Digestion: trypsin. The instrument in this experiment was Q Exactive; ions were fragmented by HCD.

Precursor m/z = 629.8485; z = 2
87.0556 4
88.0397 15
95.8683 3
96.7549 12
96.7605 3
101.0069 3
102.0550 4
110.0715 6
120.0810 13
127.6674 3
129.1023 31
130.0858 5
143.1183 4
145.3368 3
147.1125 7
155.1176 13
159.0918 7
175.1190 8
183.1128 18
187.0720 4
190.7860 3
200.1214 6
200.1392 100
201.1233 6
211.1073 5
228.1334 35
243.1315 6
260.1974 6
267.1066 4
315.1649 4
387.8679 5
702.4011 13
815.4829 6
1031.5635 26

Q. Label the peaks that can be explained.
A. {"87.0556": "a1", "102.0550": "immonium E", "129.1023": "y1-H2O", "130.0858": "y1-NH3", "147.1125": "y1", "183.1128": "LS-H2O internal", "200.1392": "a2", "201.1233": "LS internal", "211.1073": "b2-NH3", "228.1334": "b2", "243.1315": "EL internal", "260.1974": "y2", "315.1649": "b3", "702.4011": "y6", "815.4829": "y7", "1031.5635": "y9"}

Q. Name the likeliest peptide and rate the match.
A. NLSELAELELK
How sure: 99%
Could also be: n/a

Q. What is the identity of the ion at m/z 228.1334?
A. The peak at m/z 228.1334 belongs to b2, i.e. the first 2 residues (NL), charge 1+.

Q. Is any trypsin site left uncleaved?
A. No.

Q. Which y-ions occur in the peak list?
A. y1, y2, y6, y7 and y9.